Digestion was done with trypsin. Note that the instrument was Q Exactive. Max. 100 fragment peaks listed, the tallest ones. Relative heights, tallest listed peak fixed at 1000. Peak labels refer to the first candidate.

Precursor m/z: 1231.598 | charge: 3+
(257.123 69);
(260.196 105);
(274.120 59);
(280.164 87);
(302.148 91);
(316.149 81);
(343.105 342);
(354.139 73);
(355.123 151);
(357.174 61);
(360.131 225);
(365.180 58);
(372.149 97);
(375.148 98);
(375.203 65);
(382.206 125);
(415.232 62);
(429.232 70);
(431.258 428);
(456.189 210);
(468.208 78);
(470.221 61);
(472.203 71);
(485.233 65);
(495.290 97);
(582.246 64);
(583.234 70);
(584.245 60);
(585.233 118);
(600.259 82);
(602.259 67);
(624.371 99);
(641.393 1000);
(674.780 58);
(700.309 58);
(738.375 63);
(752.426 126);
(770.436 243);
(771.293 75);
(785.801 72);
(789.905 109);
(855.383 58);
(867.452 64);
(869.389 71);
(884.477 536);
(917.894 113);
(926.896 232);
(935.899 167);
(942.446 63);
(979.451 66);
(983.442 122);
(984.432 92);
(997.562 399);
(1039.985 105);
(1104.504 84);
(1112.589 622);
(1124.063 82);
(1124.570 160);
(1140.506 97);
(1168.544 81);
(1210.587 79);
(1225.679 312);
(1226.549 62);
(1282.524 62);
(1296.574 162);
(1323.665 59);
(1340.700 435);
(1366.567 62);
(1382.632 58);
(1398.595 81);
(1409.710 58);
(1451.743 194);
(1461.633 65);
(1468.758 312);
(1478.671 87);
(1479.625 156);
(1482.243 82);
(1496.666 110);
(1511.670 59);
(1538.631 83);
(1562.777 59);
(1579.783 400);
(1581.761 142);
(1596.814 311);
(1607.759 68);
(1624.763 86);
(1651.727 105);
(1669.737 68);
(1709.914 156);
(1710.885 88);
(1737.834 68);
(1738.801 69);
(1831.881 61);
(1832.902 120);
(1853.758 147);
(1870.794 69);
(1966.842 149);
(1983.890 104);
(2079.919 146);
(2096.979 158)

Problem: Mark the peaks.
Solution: int(QQ) 257.123 | y2 260.196 | int(C[Carbamidomethyl]L) 274.120 | int(SDL) 316.149 | b3-NH3 343.105 | int(QDI) 357.174 | b3 360.131 | int(QQD) 372.149 | int(TASD) 375.148 | int(PIGN) 382.206 | int(SDLI) 429.232 | y4 431.258 | b4-NH3 456.189 | int(QDID) 472.203 | int(IQQD) 485.233 | int(PIGNL) 495.290 | b5-H2O 584.245 | b5-NH3 585.233 | b5 602.259 | y6-NH3 624.371 | y6 641.393 | y7-H2O 752.426 | y7 770.436 | b7-NH3 771.293 | y14-H2O^2 789.905 | y8-NH3 867.452 | y8 884.477 | b17-H2O^2 926.896 | b17^2 935.899 | b18-H2O^2 983.442 | y9 997.562 | b19-H2O^2 1039.985 | b20-NH3^2 1104.504 | y10 1112.589 | b21-NH3^2 1168.544 | y11 1225.679 | b11 1282.524 | y12-NH3 1323.665 | y12 1340.700 | b12-NH3 1366.567 | y13-NH3 1451.743 | y13 1468.758 | b13-NH3 1479.625 | b13 1496.666 | y14-NH3 1579.783 | y14 1596.814 | b15-NH3 1651.727 | y15 1709.914 | b17-NH3 1853.758 | b17 1870.794 | b18-NH3 1966.842 | b18 1983.890 | b19-NH3 2079.919 | b19 2096.979

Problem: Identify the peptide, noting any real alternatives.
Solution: QAC[Carbamidomethyl]LEEGVEEHTITASDLIQQDIDINEPIGNLK (confidence 0.99)

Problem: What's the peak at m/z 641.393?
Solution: The m/z 641.393 peak is y6, meaning the last 6 residues (PIGNLK), charge 1+.

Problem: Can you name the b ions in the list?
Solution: b3, b5, b11, b13, b17, b18 and b19.

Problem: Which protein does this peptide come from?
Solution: GA-binding protein alpha chain (GABPA, A0A671W0L3), residues 20 to 52.

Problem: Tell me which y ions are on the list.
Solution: y2, y4, y6, y7, y8, y9, y10, y11, y12, y13, y14 and y15.